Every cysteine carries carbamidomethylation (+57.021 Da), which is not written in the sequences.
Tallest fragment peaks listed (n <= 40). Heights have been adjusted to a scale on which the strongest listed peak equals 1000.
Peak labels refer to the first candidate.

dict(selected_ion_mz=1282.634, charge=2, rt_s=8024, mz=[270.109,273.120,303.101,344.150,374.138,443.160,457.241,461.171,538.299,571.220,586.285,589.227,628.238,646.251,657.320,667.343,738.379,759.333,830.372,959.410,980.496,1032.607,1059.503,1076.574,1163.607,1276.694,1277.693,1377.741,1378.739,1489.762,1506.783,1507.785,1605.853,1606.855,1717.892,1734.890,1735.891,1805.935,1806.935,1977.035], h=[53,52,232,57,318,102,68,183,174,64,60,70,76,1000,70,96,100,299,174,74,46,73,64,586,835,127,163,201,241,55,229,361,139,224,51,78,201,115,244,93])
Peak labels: [(538.299, "y4"), (667.343, "y5 +E"), (738.379, "y6 +A"), (1076.574, "y9 +PQL"), (1163.607, "y10 +S"), (1276.694, "y11 +L"), (1377.741, "y12 +T"), (1506.783, "y13 +E"), (1605.853, "y14 +V"), (1734.890, "y15 +E"), (1805.935, "y16 +A"), (303.101, "b2 +(ac)-ME"), (374.138, "b3 +A"), (461.171, "b4 +S"), (589.227, "b5 +Q"), (646.251, "b6 +G"), (759.333, "b7 +L"), (830.372, "b8 +A"), (959.410, "b9 +E"), (1489.762, "y13-NH3"), (443.160, "b4-H2O"), (571.220, "b5-H2O"), (628.238, "b6-H2O"), (273.120, "int(SQG)"), (1277.693, "y11 isotope"), (1378.739, "y12 isotope"), (1507.785, "y13 isotope"), (1606.855, "y14 isotope"), (1806.935, "y16 isotope")]
Plausible peptides: {"(ac)-MEASQGLAEVETLSPQLAESYLR": 0.99}
Elemental formula: C110H178N28O40S | Calculated monoisotopic mass: 2563.2476 Da | Intensity explained: 89% | Backbone bonds with an ion: 16 of 22 | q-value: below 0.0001 | Species: Mus musculus | Observed mass: 2563.253 Da

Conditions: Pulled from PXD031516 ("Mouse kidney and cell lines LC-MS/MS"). The sample under study is from Mus musculus. Protease used: trypsin. Method used for fragmentation: HCD.